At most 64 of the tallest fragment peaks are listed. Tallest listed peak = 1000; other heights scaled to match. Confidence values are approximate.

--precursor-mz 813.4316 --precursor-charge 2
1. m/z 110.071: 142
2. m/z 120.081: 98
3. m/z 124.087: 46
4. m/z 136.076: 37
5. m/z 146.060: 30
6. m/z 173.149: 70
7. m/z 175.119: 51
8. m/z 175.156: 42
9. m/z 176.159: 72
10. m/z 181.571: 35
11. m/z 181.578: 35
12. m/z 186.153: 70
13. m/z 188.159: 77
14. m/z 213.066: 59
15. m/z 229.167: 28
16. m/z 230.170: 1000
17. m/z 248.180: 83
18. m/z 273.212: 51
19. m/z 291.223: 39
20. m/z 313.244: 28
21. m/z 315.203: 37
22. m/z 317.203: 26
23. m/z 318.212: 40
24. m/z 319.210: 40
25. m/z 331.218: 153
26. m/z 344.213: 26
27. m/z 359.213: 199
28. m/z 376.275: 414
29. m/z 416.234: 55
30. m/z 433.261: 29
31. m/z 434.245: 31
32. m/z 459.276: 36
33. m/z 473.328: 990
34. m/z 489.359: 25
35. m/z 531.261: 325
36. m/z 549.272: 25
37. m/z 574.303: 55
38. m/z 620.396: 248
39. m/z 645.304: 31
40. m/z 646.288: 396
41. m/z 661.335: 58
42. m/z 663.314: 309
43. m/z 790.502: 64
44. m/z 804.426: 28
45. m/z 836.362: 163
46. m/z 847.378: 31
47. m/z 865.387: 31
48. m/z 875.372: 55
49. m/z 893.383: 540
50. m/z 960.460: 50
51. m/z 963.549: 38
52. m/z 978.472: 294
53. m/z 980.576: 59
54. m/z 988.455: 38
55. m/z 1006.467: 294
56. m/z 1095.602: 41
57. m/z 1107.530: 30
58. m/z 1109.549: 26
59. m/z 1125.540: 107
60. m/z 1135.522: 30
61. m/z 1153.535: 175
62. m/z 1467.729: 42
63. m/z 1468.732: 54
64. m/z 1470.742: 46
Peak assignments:
- 376.275: y1
- 473.328: y2
- 620.396: y3
- 790.502: y5
- 980.576: y6
- 1095.602: y7
- 359.213: b1
- 416.234: b2
- 531.261: b3
- 646.288: b4
- 836.362: b5
- 893.383: b6
- 1006.467: b7
- 1153.535: b8
- 963.549: y6-NH3
- 875.372: b6-H2O
- 988.455: b7-H2O
- 1135.522: b8-H2O
- 331.218: a1
- 865.387: a6
- 978.472: a7
- 1125.540: a8
- 804.426: prec-H2O²⁺
- 120.081: Imm-F
- 230.170: cleaved tag
Ranked matches:
1. (+229.16)-EGDDW(+3.99)GIFPK(+229.16) [90%]
Chemical formula: C69[13C]8H114N14[15N]2O22
Monoisotopic mass: 1624.8503 Da
Precursor error: -1.0 ppm
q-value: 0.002
Protein match: Peptidyl-prolyl cis-trans isomerase D (Ppid, Q9CR16)
Taxon: Mus musculus
Measured neutral mass: 1624.849 Da
Stretches of unproven order: none

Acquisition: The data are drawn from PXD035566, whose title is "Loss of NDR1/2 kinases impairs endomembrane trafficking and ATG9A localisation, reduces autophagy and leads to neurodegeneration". Source species: Mus musculus. Conditions of this sample: strain: C57BL/6J background; material: hippocampus; time: postnatal day 20; extract: total proteome (phospho-enrichment flow-through), high-pH reversed-phase fraction; tmt mix: 5 control and 5 Ndr1/2 double knockout hippocampi; fraction: high-pH fraction 4. The digesting enzyme was trypsin. Measured on Orbitrap Eclipse (HCD).